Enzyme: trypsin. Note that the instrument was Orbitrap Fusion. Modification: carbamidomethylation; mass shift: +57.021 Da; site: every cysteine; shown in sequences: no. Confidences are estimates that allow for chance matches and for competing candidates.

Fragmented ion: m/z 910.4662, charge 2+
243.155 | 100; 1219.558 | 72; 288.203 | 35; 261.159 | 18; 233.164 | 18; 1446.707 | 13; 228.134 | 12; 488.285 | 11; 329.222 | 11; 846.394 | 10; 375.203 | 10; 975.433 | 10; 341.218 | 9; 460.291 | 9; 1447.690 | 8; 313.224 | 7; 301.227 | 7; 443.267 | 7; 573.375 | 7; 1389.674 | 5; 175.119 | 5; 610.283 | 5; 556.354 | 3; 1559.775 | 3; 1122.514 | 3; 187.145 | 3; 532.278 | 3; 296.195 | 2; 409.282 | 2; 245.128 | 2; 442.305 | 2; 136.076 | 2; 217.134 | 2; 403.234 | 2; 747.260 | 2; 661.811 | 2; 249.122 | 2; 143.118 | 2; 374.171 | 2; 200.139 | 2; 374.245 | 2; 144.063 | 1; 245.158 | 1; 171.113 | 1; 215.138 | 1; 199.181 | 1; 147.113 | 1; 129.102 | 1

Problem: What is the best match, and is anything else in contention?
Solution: LFLGGLPFEANEEDIR (firm)

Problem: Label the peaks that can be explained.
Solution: y10 = 1219.558, y2 = 288.203, b2 = 261.159, a2 = 233.164, y13 = 1446.707, internal LGG = 228.134, b5 = 488.285, y7 = 846.394, internal FLGG = 375.203, y8 = 975.433, internal LGGL = 341.218, a5 = 460.291, y12 = 1389.674, y1 = 175.119, y10++ = 610.283, y14 = 1559.775, y9 = 1122.514, y4 = 532.278, internal PF = 245.128, internal PF-CO = 217.134, y3 = 403.234, internal LG-CO = 143.118, internal PFE = 374.171, b3 = 374.245, internal LG = 171.113